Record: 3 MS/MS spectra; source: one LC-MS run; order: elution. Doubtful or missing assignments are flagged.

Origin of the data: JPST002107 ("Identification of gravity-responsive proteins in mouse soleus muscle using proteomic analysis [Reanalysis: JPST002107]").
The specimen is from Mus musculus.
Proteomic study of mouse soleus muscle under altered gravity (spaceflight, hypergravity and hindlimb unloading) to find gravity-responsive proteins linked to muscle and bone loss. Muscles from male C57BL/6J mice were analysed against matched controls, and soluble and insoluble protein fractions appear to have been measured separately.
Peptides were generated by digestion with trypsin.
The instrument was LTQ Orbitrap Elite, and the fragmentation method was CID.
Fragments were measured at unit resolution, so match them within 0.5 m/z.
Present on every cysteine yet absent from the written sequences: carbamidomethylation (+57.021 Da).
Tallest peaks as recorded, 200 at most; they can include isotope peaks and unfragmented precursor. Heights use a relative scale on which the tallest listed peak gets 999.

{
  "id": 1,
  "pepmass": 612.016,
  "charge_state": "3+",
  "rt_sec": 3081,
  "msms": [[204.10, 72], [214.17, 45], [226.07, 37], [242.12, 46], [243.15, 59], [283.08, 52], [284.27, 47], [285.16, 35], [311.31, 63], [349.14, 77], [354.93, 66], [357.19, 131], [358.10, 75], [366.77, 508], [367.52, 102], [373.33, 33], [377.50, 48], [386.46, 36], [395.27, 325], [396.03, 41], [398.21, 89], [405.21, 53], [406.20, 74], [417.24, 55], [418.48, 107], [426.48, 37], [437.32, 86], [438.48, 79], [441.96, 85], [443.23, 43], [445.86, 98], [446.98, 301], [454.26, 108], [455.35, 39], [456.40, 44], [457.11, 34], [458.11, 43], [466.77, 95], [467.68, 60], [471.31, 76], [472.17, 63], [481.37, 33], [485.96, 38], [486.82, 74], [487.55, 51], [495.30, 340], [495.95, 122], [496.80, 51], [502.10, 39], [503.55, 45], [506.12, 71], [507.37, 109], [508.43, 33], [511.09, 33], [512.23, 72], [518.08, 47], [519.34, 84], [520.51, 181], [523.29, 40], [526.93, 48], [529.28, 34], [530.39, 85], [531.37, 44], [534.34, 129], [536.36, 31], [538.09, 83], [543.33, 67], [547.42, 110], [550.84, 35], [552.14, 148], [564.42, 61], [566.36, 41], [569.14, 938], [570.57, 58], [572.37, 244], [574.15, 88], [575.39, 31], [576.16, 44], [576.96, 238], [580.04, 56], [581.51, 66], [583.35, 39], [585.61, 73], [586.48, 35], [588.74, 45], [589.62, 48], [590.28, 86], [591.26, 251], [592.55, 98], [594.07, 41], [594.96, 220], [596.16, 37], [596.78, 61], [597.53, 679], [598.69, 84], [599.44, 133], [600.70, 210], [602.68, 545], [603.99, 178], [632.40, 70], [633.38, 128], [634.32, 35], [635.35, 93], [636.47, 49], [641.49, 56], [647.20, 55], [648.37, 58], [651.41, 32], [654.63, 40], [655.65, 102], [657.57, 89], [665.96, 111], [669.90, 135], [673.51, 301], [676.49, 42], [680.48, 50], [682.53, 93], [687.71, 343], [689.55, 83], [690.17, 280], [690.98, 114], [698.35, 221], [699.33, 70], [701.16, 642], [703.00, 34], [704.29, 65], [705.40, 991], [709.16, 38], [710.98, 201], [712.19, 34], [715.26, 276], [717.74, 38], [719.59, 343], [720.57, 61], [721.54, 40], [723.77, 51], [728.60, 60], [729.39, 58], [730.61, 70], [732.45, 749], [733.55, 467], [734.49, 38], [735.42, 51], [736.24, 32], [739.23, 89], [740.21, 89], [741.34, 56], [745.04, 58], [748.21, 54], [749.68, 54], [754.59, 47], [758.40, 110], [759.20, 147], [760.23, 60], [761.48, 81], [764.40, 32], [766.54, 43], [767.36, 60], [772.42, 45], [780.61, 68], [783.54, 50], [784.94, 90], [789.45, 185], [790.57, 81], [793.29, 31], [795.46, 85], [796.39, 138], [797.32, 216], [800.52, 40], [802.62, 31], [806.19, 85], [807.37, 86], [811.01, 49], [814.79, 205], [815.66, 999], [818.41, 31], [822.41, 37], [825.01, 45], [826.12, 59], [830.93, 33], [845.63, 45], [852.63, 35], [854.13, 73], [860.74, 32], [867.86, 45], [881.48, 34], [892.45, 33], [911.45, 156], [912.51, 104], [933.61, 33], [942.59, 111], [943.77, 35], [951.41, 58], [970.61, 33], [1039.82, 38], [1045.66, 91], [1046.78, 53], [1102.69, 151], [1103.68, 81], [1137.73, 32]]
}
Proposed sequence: none found
Neutral mass: 1833.026 Da

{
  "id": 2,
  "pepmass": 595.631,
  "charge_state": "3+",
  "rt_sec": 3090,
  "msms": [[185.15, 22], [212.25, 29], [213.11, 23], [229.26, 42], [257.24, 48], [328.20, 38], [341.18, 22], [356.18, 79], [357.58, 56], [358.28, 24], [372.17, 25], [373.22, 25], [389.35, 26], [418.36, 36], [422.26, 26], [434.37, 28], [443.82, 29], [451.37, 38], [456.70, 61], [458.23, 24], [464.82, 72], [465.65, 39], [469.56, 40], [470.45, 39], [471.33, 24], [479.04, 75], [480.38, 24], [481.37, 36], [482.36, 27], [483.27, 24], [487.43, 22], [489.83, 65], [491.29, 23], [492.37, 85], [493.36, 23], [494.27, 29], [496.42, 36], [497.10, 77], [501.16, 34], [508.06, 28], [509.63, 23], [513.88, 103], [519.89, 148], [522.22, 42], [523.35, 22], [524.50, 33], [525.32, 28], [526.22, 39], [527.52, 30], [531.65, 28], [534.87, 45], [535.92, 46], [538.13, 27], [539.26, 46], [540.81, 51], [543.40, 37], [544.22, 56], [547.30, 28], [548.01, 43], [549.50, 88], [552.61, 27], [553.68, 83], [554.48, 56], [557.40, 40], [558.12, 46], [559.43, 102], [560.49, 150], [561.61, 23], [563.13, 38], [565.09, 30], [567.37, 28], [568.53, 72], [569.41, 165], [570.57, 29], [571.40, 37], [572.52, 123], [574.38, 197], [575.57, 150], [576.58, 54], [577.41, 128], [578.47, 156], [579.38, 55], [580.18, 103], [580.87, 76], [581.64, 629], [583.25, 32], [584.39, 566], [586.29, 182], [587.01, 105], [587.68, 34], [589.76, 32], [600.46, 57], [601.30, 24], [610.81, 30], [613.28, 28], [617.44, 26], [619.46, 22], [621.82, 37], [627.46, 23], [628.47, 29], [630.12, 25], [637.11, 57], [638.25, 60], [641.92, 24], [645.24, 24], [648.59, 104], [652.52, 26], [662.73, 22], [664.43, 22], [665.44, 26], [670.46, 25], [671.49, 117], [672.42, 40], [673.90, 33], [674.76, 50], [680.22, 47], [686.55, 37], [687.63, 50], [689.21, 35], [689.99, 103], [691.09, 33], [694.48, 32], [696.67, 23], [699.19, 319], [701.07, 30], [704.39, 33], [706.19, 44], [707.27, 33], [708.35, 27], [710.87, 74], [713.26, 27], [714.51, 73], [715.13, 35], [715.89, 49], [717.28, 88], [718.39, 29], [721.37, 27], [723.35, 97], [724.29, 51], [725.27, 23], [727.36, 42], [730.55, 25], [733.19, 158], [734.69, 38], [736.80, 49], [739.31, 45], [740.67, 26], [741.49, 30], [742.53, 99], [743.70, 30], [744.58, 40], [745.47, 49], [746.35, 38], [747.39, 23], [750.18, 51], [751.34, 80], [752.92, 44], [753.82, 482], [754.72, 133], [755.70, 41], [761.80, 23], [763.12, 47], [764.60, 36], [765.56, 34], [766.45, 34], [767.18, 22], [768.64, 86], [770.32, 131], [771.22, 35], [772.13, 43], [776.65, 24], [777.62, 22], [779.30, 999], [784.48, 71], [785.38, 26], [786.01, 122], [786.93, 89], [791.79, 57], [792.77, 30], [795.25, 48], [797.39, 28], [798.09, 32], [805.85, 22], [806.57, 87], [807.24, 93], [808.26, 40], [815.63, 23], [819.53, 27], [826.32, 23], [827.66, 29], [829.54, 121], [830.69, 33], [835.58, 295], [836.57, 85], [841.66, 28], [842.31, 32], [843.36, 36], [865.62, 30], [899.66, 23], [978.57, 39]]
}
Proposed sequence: [Carbamyl]-GKCTTDHISAAGPWLK, probability 70%; GK[Carbamyl]CTTDHISAAGPWLK, probability 10%
Neutral mass: 1783.871 Da
Annotated peaks (first sequence):
519.89 → y14+++
584.39 → b11-H2O++
648.59 → y12++
671.49 → y6
672.42 → y6 13C
689.99 → y13-H2O++
699.19 → y13++
742.53 → y7
743.70 → y7 13C
779.30 → y14++
829.54 → y8
830.69 → y8 13C

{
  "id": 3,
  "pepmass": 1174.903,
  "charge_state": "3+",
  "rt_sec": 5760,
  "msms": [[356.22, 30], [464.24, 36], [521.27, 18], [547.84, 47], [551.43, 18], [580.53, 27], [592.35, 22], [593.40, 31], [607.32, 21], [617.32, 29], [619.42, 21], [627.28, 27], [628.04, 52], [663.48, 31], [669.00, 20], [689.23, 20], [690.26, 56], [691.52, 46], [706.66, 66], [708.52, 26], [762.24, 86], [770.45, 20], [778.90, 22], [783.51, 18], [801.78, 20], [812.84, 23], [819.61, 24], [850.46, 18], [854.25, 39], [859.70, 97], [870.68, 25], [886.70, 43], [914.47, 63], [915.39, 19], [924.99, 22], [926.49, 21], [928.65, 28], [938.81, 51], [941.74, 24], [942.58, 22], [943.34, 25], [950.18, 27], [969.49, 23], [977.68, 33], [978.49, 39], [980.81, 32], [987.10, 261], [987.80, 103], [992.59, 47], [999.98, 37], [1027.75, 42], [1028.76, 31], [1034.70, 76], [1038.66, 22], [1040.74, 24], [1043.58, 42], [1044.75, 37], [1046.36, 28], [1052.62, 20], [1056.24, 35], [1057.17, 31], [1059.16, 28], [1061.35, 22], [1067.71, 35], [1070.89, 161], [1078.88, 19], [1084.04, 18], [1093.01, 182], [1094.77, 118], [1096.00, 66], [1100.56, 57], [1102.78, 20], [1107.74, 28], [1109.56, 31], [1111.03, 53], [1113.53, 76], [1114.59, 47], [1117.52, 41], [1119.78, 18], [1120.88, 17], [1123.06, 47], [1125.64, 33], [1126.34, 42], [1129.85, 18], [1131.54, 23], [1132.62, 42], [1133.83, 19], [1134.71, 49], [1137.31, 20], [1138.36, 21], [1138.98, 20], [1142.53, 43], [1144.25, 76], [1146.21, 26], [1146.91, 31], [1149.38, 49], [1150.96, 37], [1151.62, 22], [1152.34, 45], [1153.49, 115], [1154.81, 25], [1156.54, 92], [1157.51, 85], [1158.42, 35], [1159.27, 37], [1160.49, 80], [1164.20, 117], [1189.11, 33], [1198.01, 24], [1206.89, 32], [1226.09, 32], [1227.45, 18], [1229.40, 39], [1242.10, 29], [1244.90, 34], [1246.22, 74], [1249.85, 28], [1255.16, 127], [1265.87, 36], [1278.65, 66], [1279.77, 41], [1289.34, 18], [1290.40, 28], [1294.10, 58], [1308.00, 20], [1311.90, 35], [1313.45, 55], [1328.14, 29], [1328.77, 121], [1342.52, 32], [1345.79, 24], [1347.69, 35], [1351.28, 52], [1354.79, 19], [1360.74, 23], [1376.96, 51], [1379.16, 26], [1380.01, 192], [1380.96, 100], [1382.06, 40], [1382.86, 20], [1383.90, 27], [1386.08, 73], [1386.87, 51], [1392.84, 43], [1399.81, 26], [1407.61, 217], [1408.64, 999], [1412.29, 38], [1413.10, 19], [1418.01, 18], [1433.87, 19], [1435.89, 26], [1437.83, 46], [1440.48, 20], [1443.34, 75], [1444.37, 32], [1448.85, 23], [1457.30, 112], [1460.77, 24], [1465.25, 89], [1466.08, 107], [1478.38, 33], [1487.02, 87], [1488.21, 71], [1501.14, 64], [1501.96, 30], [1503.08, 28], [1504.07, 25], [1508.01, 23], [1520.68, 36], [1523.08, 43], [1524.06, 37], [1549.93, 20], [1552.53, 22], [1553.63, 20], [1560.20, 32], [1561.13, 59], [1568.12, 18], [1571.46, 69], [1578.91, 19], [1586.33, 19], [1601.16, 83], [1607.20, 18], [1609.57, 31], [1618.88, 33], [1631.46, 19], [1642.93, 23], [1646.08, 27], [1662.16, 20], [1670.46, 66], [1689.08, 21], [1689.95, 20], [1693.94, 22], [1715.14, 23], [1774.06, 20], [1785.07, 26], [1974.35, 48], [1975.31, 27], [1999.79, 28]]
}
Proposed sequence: no confident match
Neutral mass: 3521.687 Da